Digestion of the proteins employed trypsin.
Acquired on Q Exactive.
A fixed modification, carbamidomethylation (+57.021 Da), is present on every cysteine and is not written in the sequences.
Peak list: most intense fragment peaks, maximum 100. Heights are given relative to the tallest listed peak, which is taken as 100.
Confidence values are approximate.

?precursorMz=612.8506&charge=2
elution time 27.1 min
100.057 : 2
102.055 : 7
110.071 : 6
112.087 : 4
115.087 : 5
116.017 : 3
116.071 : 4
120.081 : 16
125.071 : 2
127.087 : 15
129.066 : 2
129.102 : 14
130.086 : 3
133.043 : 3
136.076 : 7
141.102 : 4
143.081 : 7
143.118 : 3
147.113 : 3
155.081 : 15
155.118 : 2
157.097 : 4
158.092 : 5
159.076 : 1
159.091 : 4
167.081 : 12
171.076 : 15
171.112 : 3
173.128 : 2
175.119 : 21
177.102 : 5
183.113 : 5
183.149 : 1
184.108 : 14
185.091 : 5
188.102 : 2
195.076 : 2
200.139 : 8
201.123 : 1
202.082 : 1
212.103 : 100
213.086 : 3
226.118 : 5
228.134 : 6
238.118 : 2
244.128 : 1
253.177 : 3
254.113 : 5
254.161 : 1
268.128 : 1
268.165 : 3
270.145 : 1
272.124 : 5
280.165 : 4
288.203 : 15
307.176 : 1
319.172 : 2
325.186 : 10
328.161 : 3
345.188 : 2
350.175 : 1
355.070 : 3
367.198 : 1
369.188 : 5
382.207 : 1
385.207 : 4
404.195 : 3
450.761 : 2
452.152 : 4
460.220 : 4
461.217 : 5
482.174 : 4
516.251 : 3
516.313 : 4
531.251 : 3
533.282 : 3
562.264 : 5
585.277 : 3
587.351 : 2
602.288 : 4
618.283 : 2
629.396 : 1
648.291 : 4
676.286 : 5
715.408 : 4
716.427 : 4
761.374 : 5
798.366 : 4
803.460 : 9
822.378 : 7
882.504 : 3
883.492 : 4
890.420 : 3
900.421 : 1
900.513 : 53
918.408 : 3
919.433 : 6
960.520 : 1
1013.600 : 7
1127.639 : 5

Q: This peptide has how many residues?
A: It contains 11 residues.

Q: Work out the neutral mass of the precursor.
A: The calculation (m/z − 1.00728) × 2 returns 1223.687 Da.

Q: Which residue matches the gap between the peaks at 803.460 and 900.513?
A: That is a gap of 97.053, so it matches proline (P) (residue mass 97.053).

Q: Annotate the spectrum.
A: {"175.119": "y1 +R", "288.203": "y2 +L", "516.313": "y4 +VE", "629.396": "y5 +L", "716.427": "y6 +S", "803.460": "y7 +S", "900.513": "y8 +P", "450.761": "y8++", "1013.600": "y9 +L", "1127.639": "y10 +N", "212.103": "b2 +PN", "325.186": "b3 +L", "158.092": "y1-NH3", "882.504": "y8-H2O", "883.492": "y8-NH3", "195.076": "b2-NH3", "307.176": "b3-H2O", "184.108": "a2", "157.097": "int(PS-CO)", "167.081": "int(PS-H2O)", "173.128": "int(SL-CO)", "183.113": "int(SL-H2O)", "185.091": "int(PS)", "200.139": "int(NL-CO)", "201.123": "int(SL)", "228.134": "int(NL)", "254.113": "int(PSS-H2O)", "272.124": "int(PSS)", "385.207": "int(LPSS)", "102.055": "immonium E", "112.087": "immonium R-NH3"}

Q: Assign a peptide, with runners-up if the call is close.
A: PNLPSSLVELR [0.99]

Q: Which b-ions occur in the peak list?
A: b2 and b3.